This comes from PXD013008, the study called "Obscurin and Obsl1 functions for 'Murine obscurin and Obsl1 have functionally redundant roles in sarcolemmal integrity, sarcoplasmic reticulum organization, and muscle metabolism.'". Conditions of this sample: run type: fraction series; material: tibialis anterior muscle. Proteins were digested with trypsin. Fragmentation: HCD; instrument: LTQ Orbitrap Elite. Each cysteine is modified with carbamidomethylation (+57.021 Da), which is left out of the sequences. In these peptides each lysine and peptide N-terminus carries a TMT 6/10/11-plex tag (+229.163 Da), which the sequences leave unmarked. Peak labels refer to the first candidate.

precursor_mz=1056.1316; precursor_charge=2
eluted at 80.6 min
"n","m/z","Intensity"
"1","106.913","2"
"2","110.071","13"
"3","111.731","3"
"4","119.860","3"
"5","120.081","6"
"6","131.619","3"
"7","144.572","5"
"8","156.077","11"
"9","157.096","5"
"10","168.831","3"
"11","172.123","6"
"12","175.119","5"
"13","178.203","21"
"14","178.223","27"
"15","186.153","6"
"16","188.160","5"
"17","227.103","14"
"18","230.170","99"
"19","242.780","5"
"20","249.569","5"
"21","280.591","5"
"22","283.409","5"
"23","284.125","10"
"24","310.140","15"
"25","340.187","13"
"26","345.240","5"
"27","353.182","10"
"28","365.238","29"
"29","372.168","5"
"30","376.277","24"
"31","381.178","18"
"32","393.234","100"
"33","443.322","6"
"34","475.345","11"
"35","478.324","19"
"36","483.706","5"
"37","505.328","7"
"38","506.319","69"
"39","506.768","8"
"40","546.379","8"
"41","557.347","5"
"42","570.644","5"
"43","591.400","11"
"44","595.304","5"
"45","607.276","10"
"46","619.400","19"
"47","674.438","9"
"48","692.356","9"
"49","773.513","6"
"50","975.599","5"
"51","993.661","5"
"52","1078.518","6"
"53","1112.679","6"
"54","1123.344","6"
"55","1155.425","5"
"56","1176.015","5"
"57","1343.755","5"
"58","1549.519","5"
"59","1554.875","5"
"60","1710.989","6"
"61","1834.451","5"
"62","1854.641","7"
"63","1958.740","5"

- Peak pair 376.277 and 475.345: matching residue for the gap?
  Subtraction gives 99.068, which matches the residue mass of valine (V) (99.068).

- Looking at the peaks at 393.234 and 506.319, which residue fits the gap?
  They sit 113.085 apart, and that matches leucine or isoleucine (L/I) (residue mass 113.084).

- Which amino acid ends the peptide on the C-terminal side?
  Lysine, symbol K.

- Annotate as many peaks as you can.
  393.234 b1 | 230.170 tag ion | 506.319 b2 | 365.238 a1 | 376.277 y1 | 619.400 b3 | 478.324 a2 | 381.178 int PPDA | 310.140 int PPD | 227.103 int PE | 340.187 int PEL | 475.345 y2 | 591.400 a3 | 284.125 int PDA | 607.276 int PPDAPE | 674.438 y4 | 546.379 y3 | 773.513 y5 | 1112.679 y8

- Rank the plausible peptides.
    YLLPPDAPELVQAVK (prob. 0.99)

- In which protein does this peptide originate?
  Nebulin (Neb, A0A571BF58), residues 178 to 192; it is shared, with other genes numbering 1.

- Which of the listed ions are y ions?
  y1, y2, y3, y4, y5 and y8.